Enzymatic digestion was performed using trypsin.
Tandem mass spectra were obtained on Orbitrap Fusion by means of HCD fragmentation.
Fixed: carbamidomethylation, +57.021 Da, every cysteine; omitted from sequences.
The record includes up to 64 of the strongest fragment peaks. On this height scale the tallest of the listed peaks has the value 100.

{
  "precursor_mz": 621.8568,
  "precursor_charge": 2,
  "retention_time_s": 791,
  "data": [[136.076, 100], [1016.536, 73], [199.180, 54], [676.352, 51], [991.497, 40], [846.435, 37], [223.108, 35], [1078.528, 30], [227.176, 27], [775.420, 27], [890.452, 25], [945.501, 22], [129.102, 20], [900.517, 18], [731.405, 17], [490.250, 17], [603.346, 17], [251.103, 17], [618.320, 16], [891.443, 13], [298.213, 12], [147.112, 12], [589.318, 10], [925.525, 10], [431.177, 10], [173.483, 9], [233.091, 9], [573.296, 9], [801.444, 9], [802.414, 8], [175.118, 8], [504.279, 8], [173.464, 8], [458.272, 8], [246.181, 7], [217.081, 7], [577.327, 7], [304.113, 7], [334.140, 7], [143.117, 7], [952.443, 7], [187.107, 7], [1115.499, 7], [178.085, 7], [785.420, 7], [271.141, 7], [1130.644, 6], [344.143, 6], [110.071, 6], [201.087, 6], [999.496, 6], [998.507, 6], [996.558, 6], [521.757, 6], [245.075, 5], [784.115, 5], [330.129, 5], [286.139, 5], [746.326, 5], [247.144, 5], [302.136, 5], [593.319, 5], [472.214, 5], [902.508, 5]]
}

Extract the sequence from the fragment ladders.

Precursor record: m/z 621.8568 | charge 2+ | neutral mass 1241.699 Da.

For the y series, read from the C-terminus and start from water plus a proton (19.018):
y1 147.112: +128.094 = K
y? 504.279: +357.167 = a stretch that the mass alone does not identify
y? 618.320: +114.041 = N
y? 731.405: +113.085 = L/I
y? 846.435: +115.030 = D
y? 945.501: +99.066 = V
y? 1016.536: +71.035 = A
Last y -> MH+ (whole peptide): 226.17 = a mass that would fit L/I + L/I

We read the b series from the N-terminus, starting from a proton (1.007):
b2 227.176: +226.169 = a mass that would fit L/I + L/I
b3 298.213: +71.037 = A

Combined: [gap 226.169]AVDLN[gap 357.167]K. These steps give only the mass of each gap. Mass does not tell L from I, so L stands for either.

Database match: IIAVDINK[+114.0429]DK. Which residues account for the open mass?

II weighs 226.168, for the gap of 226.169.
K[+114.0429]D weighs 357.165, for the gap of 357.167.
The peptide's calculated mass is 1241.698 Da.

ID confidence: 0.99
Ion assignments:
147.112,y1 +K
504.279,y3 +K[+114.0429]D
618.320,y4 +N
731.405,y5 +I
846.435,y6 +D
945.501,y7 +V
1016.536,y8 +A
227.176,b2 +II
298.213,b3 +A
129.102,y1-H2O
199.180,a2
286.139,int AVD
472.214,int NK[+114.0429]D
Probably mixed in: YSTDVSVDEVK, 2+, precursor 621.30. Ions: y2 246.181, b2 251.103, y4 490.250, y5 589.318, y6 676.352, y7 775.420, y8 890.452, y9 991.497, y10 1078.528